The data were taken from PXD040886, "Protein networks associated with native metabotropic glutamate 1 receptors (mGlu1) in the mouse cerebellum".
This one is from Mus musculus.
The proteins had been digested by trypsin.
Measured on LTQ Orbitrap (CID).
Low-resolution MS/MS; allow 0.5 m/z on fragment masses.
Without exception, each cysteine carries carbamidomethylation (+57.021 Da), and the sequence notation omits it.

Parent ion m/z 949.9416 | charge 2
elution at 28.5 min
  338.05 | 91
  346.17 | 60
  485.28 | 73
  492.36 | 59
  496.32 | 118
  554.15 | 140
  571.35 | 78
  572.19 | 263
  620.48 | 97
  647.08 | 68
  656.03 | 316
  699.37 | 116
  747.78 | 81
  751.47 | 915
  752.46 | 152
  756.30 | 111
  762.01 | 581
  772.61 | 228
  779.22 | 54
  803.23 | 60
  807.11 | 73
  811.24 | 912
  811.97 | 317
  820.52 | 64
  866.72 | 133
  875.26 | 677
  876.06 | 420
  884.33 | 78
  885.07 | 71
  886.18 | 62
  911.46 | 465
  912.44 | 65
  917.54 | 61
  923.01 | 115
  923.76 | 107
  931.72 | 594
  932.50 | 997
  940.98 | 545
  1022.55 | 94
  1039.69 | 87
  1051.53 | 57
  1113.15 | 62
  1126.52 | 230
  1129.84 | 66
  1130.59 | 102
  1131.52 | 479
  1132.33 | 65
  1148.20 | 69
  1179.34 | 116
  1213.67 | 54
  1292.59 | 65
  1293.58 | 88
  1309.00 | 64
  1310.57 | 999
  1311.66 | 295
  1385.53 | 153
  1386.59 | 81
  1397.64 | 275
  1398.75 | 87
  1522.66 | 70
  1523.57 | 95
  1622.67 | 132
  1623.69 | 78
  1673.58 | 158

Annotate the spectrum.
496.32: y4; 751.47: y7; 911.46: y8; 1039.69: y9; 1126.52: y10; 1213.67: y11; 1310.57: y12; 656.03: y12^2; 1397.64: y13; 699.37: y13^2; 820.52: b15^2; 1022.55: y9-NH3; 1292.59: y12-H2O; 1293.58: y12-NH3; 338.05: b3-NH3; 485.28: b4-NH3; 571.35: b5-H2O; 572.19: b5-NH3; 756.30: b7-NH3; 1130.59: b10-H2O; 1385.53: b13-H2O; 1522.66: b14-H2O; 1523.57: b14-NH3; 1622.67: b15-NH3; 940.98: prec-H2O^2; 752.46: y7 iso1; 912.44: y8 iso1; 1311.66: y12 iso1; 1398.75: y13 iso1; 1623.69: b15-NH3 iso1

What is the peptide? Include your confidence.
QPEFSPSSQCPSAHVQL [99%]

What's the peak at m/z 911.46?
The annotation at m/z 911.46 is y8, which stands for the last 8 residues (CPSAHVQL), charge 1+.